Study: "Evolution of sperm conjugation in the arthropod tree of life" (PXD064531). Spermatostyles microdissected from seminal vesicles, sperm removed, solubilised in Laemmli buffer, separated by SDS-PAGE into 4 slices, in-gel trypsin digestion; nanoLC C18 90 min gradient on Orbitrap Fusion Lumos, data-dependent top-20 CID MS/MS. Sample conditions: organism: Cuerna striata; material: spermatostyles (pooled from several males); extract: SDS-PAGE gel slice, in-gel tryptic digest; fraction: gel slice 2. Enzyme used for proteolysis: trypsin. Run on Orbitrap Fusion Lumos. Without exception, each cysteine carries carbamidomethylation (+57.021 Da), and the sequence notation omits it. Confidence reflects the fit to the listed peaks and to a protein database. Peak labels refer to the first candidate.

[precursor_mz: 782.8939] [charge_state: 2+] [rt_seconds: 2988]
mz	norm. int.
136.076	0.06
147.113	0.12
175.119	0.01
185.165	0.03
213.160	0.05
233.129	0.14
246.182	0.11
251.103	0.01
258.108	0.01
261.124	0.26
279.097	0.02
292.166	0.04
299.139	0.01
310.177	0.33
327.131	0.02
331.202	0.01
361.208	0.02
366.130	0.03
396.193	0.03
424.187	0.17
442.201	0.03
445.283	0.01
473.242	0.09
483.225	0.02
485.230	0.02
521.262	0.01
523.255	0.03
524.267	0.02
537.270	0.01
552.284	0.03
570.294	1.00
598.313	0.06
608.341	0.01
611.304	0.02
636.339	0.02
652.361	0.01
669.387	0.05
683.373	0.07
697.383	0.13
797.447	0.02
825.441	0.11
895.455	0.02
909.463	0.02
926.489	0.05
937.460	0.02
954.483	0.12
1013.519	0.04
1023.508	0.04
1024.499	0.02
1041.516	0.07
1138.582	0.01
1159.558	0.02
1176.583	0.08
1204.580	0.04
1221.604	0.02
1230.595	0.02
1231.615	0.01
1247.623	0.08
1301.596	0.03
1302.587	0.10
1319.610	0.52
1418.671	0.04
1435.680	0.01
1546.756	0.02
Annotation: y1 +K 147.113, y2 +V 246.182, y3 +D 361.208, y4 +Y 524.267, y5 +S 611.304, b4 485.230, b5 +I 598.313, b6 +V 697.383, b7 +Q 825.441, b8 +E 954.483, b9 +S 1041.516, b9 2+ 521.262, b10 +Y 1204.580, b11 +D 1319.610, b12 +V 1418.671, b8-NH3 937.460, b9-H2O 1023.508, b9-NH3 1024.499, b11-H2O 1301.596, b11-NH3 1302.587, a6 669.387, a7 797.447, a8 926.489, a9 1013.519, a10 1176.583, SYD internal 366.130, Y immonium 136.076
Top candidate: RPACIVQESYDVK - very high
Elemental formula: C67H109N19O22S; Calculated monoisotopic mass: 1563.7715 Da; Error: +1.1 ppm; Share of listed intensity explained: 41%; Backbone bonds with an ion: 9 of 12